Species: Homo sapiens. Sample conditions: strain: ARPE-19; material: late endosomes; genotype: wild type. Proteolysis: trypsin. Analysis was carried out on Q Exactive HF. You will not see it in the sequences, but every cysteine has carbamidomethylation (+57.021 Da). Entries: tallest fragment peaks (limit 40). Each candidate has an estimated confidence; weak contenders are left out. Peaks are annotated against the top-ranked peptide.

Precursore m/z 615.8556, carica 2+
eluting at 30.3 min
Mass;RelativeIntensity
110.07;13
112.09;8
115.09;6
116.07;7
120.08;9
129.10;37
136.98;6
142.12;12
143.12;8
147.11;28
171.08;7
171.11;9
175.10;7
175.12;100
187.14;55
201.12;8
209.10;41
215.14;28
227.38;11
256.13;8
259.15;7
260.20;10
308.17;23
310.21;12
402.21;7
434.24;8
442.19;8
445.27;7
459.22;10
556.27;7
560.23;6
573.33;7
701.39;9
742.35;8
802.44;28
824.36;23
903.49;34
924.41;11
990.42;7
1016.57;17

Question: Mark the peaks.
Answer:
ion	m/z
y1-H2O	129.10
y1	147.11
a2	187.14
b2	215.14
y2	260.20
b3-H2O	310.21
y4	445.27
int. TTQQ	459.22
y5	573.33
y6	701.39
y7	802.44
y8	903.49
y9	1016.57

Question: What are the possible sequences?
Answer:
1) LTLTTQQQGIK [99%]